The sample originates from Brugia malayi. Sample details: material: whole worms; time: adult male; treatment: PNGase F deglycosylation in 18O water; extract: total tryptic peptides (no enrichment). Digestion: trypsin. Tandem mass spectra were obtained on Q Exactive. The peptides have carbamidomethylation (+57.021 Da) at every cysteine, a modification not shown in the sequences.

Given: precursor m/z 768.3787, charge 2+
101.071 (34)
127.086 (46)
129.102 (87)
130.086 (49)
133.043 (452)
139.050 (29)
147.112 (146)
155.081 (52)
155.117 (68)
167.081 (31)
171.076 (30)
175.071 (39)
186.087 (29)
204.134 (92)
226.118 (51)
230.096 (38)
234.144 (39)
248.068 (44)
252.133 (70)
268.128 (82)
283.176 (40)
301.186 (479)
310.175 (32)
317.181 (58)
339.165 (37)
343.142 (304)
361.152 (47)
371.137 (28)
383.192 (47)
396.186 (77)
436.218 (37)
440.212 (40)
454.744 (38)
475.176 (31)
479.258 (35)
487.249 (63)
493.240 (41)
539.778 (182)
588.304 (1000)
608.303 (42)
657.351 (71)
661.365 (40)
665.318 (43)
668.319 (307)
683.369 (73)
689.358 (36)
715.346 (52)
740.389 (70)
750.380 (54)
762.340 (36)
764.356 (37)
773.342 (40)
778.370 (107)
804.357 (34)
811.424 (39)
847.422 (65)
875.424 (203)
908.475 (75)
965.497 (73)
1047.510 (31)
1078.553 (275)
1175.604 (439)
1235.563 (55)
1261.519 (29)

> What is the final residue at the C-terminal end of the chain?
Lysine, written K.

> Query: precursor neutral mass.
Mass (neutral) 1534.743 Da, computed as (m/z − 1.00728) × 2.

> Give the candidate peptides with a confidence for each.
ISCPP(ox)GPAGPVGEPGK - 0.90

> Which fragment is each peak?
127.086 internal-GP-CO
129.102 y1-H2O
130.086 y1-NH3
133.043 immonium C(cam)
147.112 y1
155.081 internal-GP
171.076 internal-P(ox)G
204.134 y2
226.118 internal-GPA
248.068 internal-SC
268.128 internal-PP(ox)G
283.176 y3-H2O
301.186 y3
339.165 internal-P(ox)GPA
343.142 b3-H2O
361.152 b3
371.137 internal-CPP(ox)
383.192 internal-PVGE
396.186 internal-P(ox)GPAG
436.218 internal-PP(ox)GPA
454.744 y10(2+)
479.258 internal-PAGPVG
487.249 y5
493.240 internal-PP(ox)GPAG
539.778 y12(2+)
588.304 y13(2+)
668.319 y14(2+)
683.369 y7
740.389 y8
811.424 y9
908.475 y10
965.497 y11
1078.553 y12
1175.604 y13
1235.563 b13

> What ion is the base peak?
m/z 588.304, ion y13(2+), the last 13 residues (PPGPAGPVGEPGK), charge 2+.

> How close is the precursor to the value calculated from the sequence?
The expected m/z is 768.3798, making the error -1.4 ppm.

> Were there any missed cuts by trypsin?
Zero.

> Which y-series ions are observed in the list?
y1, y2, y3, y5, y7, y8, y9, y10, y11, y12, y13 and y14.